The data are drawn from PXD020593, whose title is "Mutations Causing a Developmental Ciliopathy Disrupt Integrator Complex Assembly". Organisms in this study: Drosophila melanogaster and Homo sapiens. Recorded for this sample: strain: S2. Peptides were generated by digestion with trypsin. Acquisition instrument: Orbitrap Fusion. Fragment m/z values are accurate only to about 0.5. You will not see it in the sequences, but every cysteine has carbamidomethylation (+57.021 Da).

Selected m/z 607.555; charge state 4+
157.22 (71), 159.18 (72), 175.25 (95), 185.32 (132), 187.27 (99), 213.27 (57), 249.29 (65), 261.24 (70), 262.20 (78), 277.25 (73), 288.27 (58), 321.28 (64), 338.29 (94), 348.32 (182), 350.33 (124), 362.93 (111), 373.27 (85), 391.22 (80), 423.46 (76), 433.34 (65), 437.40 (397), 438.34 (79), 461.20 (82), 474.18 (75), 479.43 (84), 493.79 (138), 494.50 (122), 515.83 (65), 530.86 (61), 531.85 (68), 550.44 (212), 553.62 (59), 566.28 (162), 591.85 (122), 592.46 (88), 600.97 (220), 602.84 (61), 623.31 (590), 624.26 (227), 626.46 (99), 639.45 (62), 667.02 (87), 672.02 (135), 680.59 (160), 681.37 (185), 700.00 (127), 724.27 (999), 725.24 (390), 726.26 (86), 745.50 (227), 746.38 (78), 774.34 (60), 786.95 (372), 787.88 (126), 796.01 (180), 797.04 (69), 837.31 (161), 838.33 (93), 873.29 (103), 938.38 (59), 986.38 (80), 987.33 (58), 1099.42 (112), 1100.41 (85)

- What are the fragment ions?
  157.22: y1-H2O; 175.25: y1; 213.27: b2; 321.28: y2-NH3; 338.29: y2; 350.33: b3; 362.93: y6(2+); 437.40: y3 or b8(2+); 461.20: b4-H2O; 479.43: b4; 493.79: b9(2+); 550.44: b10(2+) or b5; 566.28: y4; 591.85: b11-H2O(2+); 600.97: b11(2+); 623.31: y5; 624.26: y5+i; 672.02: b12-H2O(2+); 724.27: y6; 725.24: y6+i; 745.50: b13(2+); 786.95: b14-H2O(2+); 796.01: b14(2+); 837.31: y7; 838.33: y7+i; 873.29: b8; 938.38: y8; 986.38: b9; 987.33: b9+i

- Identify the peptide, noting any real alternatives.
  VLHEAEGHIITCETITGEVYR
Confidence: high

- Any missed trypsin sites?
  Count: 0.

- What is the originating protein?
  Small nuclear ribonucleoprotein Sm D3 (SmD3, O44437, Drosophila melanogaster), residues 9 to 29.

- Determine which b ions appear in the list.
  b2, b3, b4, b8, b9, b11, b13 and b14.